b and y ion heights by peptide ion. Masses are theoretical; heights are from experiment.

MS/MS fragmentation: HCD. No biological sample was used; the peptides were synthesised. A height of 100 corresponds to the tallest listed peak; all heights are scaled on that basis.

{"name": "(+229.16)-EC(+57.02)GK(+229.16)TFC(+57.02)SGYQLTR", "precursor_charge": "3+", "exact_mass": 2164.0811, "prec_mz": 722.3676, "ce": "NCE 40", "mz": [175.119, 276.167, 359.213, 389.251, 467.265, 517.309, 517.789, 519.243, 576.265, 591.323, 671.338, 680.373, 714.854, 737.394, 743.365, 795.419, 823.930, 824.426, 824.897, 888.926, 903.945, 984.457, 995.992, 1131.525, 1181.639, 1232.573], "I": [100, 12, 39, 6, 12, 7, 15, 10, 4, 20, 24, 10, 21, 14, 52, 5, 7, 30, 33, 16, 18, 23, 13, 20, 7, 26], "ion": ["y1", "y2", "b1", "y3", "b4^2", "y4", "b5^2", "b2", "b3", "b6^2", "b7^2", "y5", "b8^2", "y6", "b9^2", "y11^2", "y12^2", "y7", "b10^2", "b11^2", "y13^2", "y8", "b13^2", "y9", "b6", "y10"]}

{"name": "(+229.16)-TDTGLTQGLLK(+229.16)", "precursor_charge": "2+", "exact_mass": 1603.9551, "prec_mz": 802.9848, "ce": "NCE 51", "mz": [331.218, 376.276, 446.245, 489.360, 547.292, 602.444, 604.314, 659.465, 717.398, 818.446, 946.504, 1003.526], "I": [28, 34, 100, 12, 29, 3, 58, 4, 17, 5, 4, 2], "ion": ["b1", "y1", "b2", "y2", "b3", "y3", "b4", "y4", "b5", "b6", "b7", "b8"]}

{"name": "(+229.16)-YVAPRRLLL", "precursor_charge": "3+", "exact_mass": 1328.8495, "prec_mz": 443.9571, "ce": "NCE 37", "mz": [132.102, 245.186, 358.270, 384.266, 393.234, 408.750, 419.785, 469.319, 486.801, 492.302, 514.371, 543.343, 563.339, 599.885, 767.525, 816.493], "I": [18, 5, 3, 5, 91, 8, 4, 10, 8, 100, 6, 2, 27, 2, 2, 1], "ion": ["y1", "y2", "y3", "y6^2", "b1", "b5^2", "y7^2", "y8^2", "b6^2", "b2", "y4", "b7^2", "b3", "b8^2", "y6", "b5"]}

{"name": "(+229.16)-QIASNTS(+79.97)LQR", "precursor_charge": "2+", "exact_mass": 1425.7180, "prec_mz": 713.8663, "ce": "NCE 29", "mz": [175.119, 303.178, 358.229, 416.262, 471.313, 542.350, 583.260, 629.382, 743.425, 844.473, 885.383, 956.420, 1069.504, 1252.614], "I": [94, 30, 100, 61, 53, 35, 7, 16, 33, 10, 7, 12, 9, 9], "ion": ["y1", "y2", "b1", "y3", "b2", "b3", "y4", "b4", "b5", "b6", "y7", "y8", "y9", "b9"]}

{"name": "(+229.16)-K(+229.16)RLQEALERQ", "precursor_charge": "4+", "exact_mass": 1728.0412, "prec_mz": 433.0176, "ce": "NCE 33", "mz": [147.076, 248.515, 294.218, 303.178, 328.895, 371.910, 395.589, 428.810, 432.220, 545.304, 557.361, 592.879, 616.341, 649.421, 745.384], "I": [100, 9, 5, 20, 9, 33, 45, 27, 49, 58, 11, 33, 36, 20, 11], "ion": ["y1", "b2^3", "b1^2", "y2", "b4^3", "b5^3", "b6^3", "b3^2", "y3", "y4", "b5^2", "b6^2", "y5", "b7^2", "y6"]}

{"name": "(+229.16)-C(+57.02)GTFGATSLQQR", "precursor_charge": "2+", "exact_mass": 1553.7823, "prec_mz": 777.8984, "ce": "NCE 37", "mz": [175.119, 303.178, 390.201, 431.236, 447.222, 544.320, 548.270, 631.352, 695.338, 732.400, 752.360, 803.437, 823.397, 860.458, 924.445, 1007.527, 1011.477, 1108.575, 1124.561, 1165.596, 1252.619], "I": [100, 15, 53, 14, 23, 10, 42, 15, 33, 26, 54, 12, 48, 41, 38, 36, 54, 16, 21, 58, 17], "ion": ["y1", "y2", "b1", "y3", "b2", "y4", "b3", "y5", "b4", "y6", "b5", "y7", "b6", "y8", "b7", "y9", "b8", "y10", "b9", "y11", "b10"]}

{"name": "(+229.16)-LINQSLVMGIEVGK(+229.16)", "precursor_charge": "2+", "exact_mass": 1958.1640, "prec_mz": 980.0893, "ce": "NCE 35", "mz": [343.254, 376.276, 433.297, 456.338, 532.366, 570.381, 661.408, 698.440, 774.492, 785.472, 831.514, 898.556, 962.554, 997.624, 1061.623, 1128.665, 1174.707, 1185.686, 1261.739, 1298.770, 1389.797, 1427.813, 1503.840, 1616.924], "I": [100, 55, 82, 73, 64, 45, 45, 36, 9, 45, 73, 64, 82, 73, 55, 36, 18, 18, 36, 18, 9, 18, 27, 18], "ion": ["b1", "y1", "y2", "b2", "y3", "b3", "y4", "b4", "y5", "b5", "y6", "b6", "y7", "b7", "y8", "b8", "y9", "b9", "y10", "b10", "y11", "b11", "y12", "y13"]}

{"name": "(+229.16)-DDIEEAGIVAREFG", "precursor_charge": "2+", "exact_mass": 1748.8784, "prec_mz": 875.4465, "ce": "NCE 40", "mz": [223.108, 345.197, 352.150, 460.224, 508.251, 573.308, 579.289, 678.357, 699.875, 702.351, 703.352, 764.396, 791.441, 831.393, 848.462, 902.430, 919.500, 959.452, 1048.542, 1072.536, 1171.604, 1177.585, 1242.641, 1290.669, 1405.696], "I": [6, 31, 1, 100, 7, 22, 10, 7, 5, 31, 4, 2, 3, 34, 11, 18, 26, 80, 14, 18, 4, 11, 2, 25, 12], "ion": ["y2", "b1", "y3", "b2", "y4", "b3", "y5", "y6", "b11^2", "b4", "y13^2", "b12^2", "y7", "b5", "y8", "b6", "y9", "b7", "y10", "b8", "b9", "y11", "b10", "y12", "y13"]}